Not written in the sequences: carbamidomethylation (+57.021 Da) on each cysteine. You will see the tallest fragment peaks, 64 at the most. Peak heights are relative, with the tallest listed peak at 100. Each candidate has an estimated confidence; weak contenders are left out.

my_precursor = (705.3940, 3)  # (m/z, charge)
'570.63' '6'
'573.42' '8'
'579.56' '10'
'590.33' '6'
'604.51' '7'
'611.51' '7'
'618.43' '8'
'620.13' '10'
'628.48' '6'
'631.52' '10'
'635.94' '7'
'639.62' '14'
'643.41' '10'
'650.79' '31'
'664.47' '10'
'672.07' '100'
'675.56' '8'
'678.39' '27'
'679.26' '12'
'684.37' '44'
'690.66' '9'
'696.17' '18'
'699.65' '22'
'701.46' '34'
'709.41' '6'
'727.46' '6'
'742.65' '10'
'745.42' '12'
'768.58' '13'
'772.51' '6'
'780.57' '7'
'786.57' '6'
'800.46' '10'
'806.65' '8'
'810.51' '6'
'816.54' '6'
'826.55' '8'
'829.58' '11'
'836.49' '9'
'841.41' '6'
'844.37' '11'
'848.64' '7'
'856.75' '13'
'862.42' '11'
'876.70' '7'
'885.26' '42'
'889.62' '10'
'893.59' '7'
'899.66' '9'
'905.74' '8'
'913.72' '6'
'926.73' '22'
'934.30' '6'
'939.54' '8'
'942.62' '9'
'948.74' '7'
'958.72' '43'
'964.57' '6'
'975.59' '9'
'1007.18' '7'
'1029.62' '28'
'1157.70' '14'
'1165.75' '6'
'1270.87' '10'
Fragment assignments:
604.51,y6
701.46,y7 +P
829.58,y8 +K
1029.62,y10 +AE
1157.70,y11 +K
579.56,y11 2+
1270.87,y12 +L
635.94,y12 2+
856.75,y16 2+
885.26,y17 2+ +G
639.62,y18 3+ +M(+15.99)
1007.18,y19 2+ +P
672.07,y19 3+
745.42,b7
844.37,b8 +V
643.41,b12 2+
899.66,b17 2+
727.46,b7-H2O
826.55,b8-H2O
939.54,b9-H2O
975.59,b19-H2O 2+
958.72,y18 2+ or y9
699.65,p-H2O 3+
Hits:
- TPM(+15.99)GTQIVLKAEKPGMVIGK [secure]
Modifications: oxidation on M3
Chemical formula: C93H164N24O27S2
Monoisotopic mass: 2113.1639 Da
Intensity explained: 50%
Bonds covered: 12 of 19
Measured neutral mass: 2113.160 Da

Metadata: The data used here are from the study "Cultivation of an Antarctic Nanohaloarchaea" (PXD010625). Sample conditions: run type: fraction series; organism: Candidatus Nanohaloarchaeum antarcticus with Halorubrum lacusprofundi (enrichment co-culture); material: cells (whole cell protein extract); extract: SDS-PAGE gel slice, in-gel trypsin digest; fraction: gel slice below 52 kDa. The proteins had been digested by trypsin. The mass spectrometer was Orbitrap Fusion Lumos. Expect fragment mass errors of up to 0.5 m/z.